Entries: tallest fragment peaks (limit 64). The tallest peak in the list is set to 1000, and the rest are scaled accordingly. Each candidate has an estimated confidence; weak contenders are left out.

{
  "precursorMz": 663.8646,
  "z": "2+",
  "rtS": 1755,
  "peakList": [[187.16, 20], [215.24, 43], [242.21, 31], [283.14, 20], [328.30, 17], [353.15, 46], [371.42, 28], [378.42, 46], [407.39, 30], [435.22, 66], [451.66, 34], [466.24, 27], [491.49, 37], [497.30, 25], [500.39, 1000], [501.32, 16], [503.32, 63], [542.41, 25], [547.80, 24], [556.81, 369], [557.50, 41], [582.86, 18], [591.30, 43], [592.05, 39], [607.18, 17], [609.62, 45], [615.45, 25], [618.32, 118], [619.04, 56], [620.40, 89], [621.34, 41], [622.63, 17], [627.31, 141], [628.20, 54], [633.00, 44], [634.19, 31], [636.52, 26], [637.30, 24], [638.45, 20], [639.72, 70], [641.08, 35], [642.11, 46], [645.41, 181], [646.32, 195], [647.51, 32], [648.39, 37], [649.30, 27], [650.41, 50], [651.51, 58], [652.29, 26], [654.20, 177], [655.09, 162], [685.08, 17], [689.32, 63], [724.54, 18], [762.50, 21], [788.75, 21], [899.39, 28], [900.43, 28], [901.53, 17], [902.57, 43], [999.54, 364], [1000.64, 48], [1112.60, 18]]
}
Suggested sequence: TILPGGVADQHGR[Label:13C(6)]
Conf.: confident
Matched intensity: 50%
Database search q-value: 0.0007
Protein: Multiple PDZ domain protein (Mpdz, Q8VBX6)
Position in protein: 284-296
Observed mass: 1325.715 Da
Peak identities: 500.39 y_10++; 556.81 y_11++; 999.54 y_10; 618.32 y_5; 620.40 b_7-H2O; 689.32 y_6; 503.32 y_4; 1000.64 y_10 M+1; 215.24 b_2; 902.57 y_9; 621.34 b_7-H2O M+1; 407.39 b_4-H2O; 638.45 b_7; 187.16 a_2; 328.30 b_3

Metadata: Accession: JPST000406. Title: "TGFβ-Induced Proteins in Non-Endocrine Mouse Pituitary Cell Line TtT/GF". The sample under study is from Mus musculus. Experimental condition: strain: TtT/GF; material: cultured cells; silac mix: vehicle (light) and SB431542 TGFβ receptor I inhibitor (heavy); fraction: fraction 15. The digesting enzyme was trypsin. These spectra were measured on LTQ Orbitrap. Fragment masses are of low resolution, good to about 0.5 m/z.